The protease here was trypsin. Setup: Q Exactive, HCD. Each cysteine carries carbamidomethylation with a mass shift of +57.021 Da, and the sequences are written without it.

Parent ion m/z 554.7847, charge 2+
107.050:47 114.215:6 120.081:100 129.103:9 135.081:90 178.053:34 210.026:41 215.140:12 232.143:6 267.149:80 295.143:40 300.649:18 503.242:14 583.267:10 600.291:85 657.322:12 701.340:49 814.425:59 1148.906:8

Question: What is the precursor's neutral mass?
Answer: 1107.555 Da, which is the difference m/z − 1.00728 multiplied by 2.

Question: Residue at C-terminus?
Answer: R (arginine).

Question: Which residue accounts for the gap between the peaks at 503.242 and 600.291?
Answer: Taking the difference yields 97.049, in agreement with proline (P), residue mass 97.053.

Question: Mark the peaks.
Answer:
120.081 → imm F
215.140 → int. LT
267.149 → a2
295.143 → b2
300.649 → y5(2+)
503.242 → y4
583.267 → y5-NH3
600.291 → y5
701.340 → y6
814.425 → y7

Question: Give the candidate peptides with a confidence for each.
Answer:
1. FFLTPPCAR (very high)

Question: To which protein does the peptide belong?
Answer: Signal transducer and activator of transcription 1-alpha/beta (STAT1, P42224), residues 486 to 494.

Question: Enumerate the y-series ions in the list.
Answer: y4, y5, y6 and y7.

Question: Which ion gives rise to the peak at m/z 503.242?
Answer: m/z 503.242 corresponds to y4, i.e. the last 4 residues (PCAR), charge 1+.